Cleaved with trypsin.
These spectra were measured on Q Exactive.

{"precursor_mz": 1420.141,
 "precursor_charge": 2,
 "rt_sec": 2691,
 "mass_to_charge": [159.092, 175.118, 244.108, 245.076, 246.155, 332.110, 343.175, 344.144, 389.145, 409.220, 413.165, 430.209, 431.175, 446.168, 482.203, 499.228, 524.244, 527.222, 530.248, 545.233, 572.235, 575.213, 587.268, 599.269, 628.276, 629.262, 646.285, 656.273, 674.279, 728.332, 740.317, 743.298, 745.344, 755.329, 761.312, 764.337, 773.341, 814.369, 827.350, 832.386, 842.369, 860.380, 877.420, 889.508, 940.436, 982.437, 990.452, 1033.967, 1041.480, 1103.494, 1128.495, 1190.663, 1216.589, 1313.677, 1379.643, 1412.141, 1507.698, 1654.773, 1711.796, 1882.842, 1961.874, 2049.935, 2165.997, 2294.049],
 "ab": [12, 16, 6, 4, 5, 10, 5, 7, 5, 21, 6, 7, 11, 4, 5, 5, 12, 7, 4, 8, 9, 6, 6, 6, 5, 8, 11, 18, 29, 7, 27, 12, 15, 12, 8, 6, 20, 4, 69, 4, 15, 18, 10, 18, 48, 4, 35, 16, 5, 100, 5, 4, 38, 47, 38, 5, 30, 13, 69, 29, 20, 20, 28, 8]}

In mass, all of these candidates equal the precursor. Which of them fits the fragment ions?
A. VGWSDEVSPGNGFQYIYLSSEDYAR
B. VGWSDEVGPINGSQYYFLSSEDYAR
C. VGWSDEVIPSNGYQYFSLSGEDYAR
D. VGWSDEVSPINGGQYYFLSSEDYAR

Pick A, VGWSDEVSPGNGFQYIYLSSEDYAR. Matches (b and y ions) = 24 for A, 14 for B, 11 for C and 17 for D.

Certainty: 99%
Peaks accounted for:
- imm(W), 159.092
- y1, 175.118
- GW internal, 244.108
- DE internal, 245.076
- y2, 246.155
- SDE internal, 332.110
- b3, 343.175
- DEV internal, 344.144
- WSD internal, 389.145
- y3, 409.220
- b4, 430.209
- SDEV internal, 431.175
- GWSD internal, 446.168
- y4, 524.244
- b5-18, 527.222
- b5, 545.233
- a6, 646.285
- b6-18, 656.273
- b6, 674.279
- y6, 740.317
- y12-18^2, 745.344
- b7-18, 755.329
- b7, 773.341
- y7, 827.350
- a8, 832.386
- b8-18, 842.369
- b8, 860.380
- y8, 940.436
- y17^2, 990.452
- y18^2, 1033.967
- y9, 1103.494
- b11, 1128.495
- y10, 1216.589
- y11, 1379.643
- y12, 1507.698
- y13, 1654.773
- y14, 1711.796
- y16, 1882.842
- y17-18, 1961.874
- y18-17, 2049.935
- y19, 2165.997